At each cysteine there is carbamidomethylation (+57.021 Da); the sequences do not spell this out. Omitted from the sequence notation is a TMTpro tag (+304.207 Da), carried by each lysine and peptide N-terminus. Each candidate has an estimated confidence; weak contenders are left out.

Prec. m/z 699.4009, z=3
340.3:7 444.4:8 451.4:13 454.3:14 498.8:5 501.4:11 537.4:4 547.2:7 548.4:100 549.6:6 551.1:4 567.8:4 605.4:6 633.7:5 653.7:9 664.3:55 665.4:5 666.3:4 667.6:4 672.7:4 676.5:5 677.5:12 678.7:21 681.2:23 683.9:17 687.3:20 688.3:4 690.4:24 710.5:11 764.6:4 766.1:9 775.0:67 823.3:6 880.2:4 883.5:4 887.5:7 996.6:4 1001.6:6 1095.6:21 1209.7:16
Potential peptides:
#1 STAGN[Deamidated]FLVNPLEPK (prob. 0.85)
Formula: C83[13C]14H156N18[15N]4O28; Monoisotopic mass: 2095.1811 Da; Precursor mass error: -0.1 ppm; Explained intensity: 61%; Bonds covered: 9 of 13; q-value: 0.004; Species: Homo sapiens; Observed mass: 2095.181 Da
Ions assigned: y5++ 444.4, y1+ 451.4, b7++ 498.8, y6++ 501.4, y2+ 548.4, y2+ isotope 549.6, y7++ 551.1, b9++ 605.4, b10++ 653.7, y3+ 677.5, y9++ 681.2, b11++ 710.5, b12-H2O++ 766.1, b12++ 775.0, b6+ 883.5, y5+ 887.5, b7+ 996.6, y6+ 1001.6, b8+ 1095.6, b9+ 1209.7

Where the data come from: The specimen is from Homo sapiens. Enzyme: trypsin. The mass spectrometer used was Orbitrap Fusion Lumos, with CID as the fragmentation method. Low-resolution MS/MS; allow 0.5 m/z on fragment masses.